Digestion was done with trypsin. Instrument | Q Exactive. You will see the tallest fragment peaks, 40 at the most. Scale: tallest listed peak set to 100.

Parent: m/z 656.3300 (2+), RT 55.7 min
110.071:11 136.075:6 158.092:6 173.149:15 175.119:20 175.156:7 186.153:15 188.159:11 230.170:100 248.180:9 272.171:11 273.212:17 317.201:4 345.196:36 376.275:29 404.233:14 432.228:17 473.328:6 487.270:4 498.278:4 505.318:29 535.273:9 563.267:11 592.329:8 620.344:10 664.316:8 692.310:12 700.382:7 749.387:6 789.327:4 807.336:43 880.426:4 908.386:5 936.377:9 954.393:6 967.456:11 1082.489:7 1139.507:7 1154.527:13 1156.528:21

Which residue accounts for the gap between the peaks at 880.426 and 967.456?
The residue matching the gap of 87.030 is serine (S), residue mass 87.032.

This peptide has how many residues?
The peptide has 7 residues.

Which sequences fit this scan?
{"(tmt)-DSMEDEK(tmt)": 0.99}

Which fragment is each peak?
cleaved tag: 230.170
a1+: 317.201
b1+: 345.196
y1+: 376.275
a2+: 404.233
b2+: 432.228
y2+: 505.318
a3+: 535.273
b3+: 563.267
y3+: 620.344
a4+: 664.316
b4+: 692.310
y4+: 749.387
b5-H2O+: 789.327
b5+: 807.336
y5+: 880.426
a6+: 908.386
b6+: 936.377
y6+: 967.456